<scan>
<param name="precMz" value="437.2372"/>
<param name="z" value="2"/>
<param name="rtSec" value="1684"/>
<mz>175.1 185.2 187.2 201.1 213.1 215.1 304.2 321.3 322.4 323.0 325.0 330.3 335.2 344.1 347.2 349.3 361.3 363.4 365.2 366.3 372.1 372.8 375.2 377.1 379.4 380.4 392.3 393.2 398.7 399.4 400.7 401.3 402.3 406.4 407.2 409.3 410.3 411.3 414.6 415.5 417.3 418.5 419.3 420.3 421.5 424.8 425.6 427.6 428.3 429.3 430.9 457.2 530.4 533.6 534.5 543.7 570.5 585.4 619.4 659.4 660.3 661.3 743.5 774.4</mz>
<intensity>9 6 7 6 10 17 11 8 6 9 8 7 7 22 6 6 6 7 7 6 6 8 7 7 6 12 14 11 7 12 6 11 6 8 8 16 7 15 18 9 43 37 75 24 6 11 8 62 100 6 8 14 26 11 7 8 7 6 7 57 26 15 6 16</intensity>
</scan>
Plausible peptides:
1. VDEIIER	low
2. VDELIER	low
Mass alone cannot separate the I and L versions.
Observed mass: 872.460 Da
Annotation, taking the likeliest candidate:
175.1	y1
304.2	y2
417.3	y3
530.4	y4
659.4	y5
330.3	y5^2+
774.4	y6
215.1	b2
344.1	b3
457.2	b4
570.5	b5
187.2	a2
428.3	precursor-H2O^2+
660.3	y5 iso1

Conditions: The biological material was derived from Haloferax volcanii. Cells lysed by sonication; cytosolic and membrane fractions separated by ultracentrifugation; 20 µg protein by 1D SDS-PAGE, 10 gel slices, in-gel trypsin digestion; C18 nano-LC (EASY-nLC II), 86 min gradient, LTQ Orbitrap Velos Pro, label-free. The sample: strain: H66; genotype: wild type; material: cells; extract: cytosolic fraction; medium: Hv-Ca medium with uracil; time: exponential phase (OD650 0.6-0.74). Digestion of the proteins employed trypsin. The mass spectrometer used was LTQ Orbitrap Velos, with CID as the fragmentation method. Low-resolution MS/MS; allow 0.5 m/z on fragment masses.